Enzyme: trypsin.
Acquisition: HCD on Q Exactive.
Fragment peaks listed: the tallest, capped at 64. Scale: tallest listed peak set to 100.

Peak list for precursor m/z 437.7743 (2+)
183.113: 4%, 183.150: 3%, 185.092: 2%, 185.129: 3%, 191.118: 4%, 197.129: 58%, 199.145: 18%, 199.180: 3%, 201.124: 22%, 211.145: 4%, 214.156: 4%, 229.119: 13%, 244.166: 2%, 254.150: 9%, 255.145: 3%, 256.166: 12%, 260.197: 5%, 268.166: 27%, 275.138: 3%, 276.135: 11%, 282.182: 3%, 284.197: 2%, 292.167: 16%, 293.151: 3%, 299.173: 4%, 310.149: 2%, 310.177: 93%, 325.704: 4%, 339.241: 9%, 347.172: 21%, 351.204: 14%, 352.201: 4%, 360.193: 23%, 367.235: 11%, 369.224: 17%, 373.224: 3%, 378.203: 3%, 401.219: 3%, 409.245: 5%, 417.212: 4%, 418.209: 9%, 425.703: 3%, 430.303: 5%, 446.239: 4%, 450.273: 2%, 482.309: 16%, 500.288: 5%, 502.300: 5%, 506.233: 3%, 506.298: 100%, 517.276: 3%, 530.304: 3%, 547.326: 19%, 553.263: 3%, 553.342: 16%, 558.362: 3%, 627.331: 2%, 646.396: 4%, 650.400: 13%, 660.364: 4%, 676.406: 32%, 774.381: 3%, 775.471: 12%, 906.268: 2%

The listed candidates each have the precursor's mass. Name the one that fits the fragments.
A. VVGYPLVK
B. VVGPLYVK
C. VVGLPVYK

C: VVGLPVYK. How many b and y ions does each candidate match? 4 for A, 5 for B and 7 for C.

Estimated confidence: 0.99
Interpreted peaks: b2 at 199.145, b3 at 256.166, internal GLP at 268.166, y2-H2O at 292.167, y2-NH3 at 293.151, y2 at 310.177, internal PVY at 360.193, internal VGLP at 367.235, y3 at 409.245, y4 at 506.298, y6 at 676.406, y7 at 775.471
Probable co-eluting peptide: VAFQAVIK (2+, m/z 438.27): y2 at 260.197, y4 at 430.303, b4 at 446.239, b5 at 517.276, y5 at 558.362